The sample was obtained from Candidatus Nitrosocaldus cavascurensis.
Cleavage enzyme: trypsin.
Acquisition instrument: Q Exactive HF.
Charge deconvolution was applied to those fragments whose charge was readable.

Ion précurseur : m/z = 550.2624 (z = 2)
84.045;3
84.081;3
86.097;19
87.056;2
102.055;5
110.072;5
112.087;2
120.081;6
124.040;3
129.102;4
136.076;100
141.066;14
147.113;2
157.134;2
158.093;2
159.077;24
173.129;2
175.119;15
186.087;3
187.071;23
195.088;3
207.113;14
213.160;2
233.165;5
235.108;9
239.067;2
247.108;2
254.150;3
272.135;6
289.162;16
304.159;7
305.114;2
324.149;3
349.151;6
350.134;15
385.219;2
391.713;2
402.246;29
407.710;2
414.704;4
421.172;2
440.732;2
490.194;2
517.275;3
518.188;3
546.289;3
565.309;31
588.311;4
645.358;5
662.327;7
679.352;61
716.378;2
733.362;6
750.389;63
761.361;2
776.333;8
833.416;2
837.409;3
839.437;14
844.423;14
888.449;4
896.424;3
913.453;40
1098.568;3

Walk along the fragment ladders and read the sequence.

With a charge of 2+, the precursor at m/z 550.2624 amounts to 1098.510 Da as a neutral molecule.

y ions read from the C-terminal end; the starting point is water plus a proton (19.018):
y1 175.119: +156.101 = R
y2 289.162: +114.043 = N
y3 402.246: +113.084 = L/I
y4 565.309: +163.063 = Y
y5 679.352: +114.043 = N
y6 750.389: +71.037 = A
y7 913.453: +163.064 = Y
Whole peptide (MH+) minus the last y ion: 186.06 = possibly W, or A + D, or E + G (order not shown)

The b-ion series, read from the N-terminus, with a start of 1.007 (one proton):
b? 187.071: +186.064 = possibly W, or A + D, or E + G (order not shown)
b? 350.134: +163.063 = Y
b? 421.172: +71.038 = A

The steps fix [gap 186.064]YANYLNR, where a mass stands for residues that they leave open. I and L are not distinguished.

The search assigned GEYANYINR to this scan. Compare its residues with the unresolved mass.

- GE: calculated 186.064, observed 186.064
Its calculated mass is 1098.509 Da, and the precursor gives 1098.510.

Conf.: 0.99
Assigned peaks:
175.12	y1
289.16	y2
402.25	y3
565.31	y4
679.35	y5
750.39	y6
913.45	y7
187.07	b2
350.13	b3
421.17	b4
158.09	y1-NH3
272.14	y2-NH3
385.22	y3-NH3
662.33	y5-NH3
733.36	y6-NH3
896.42	y7-NH3
518.19	b5-NH3
159.08	a2
186.09	internal AN
207.11	internal YA-CO
235.11	internal YA
349.15	internal YAN
84.05	immonium E-H2O
86.10	immonium L/I
87.06	immonium N
102.06	immonium E
112.09	immonium R-NH3
136.08	immonium Y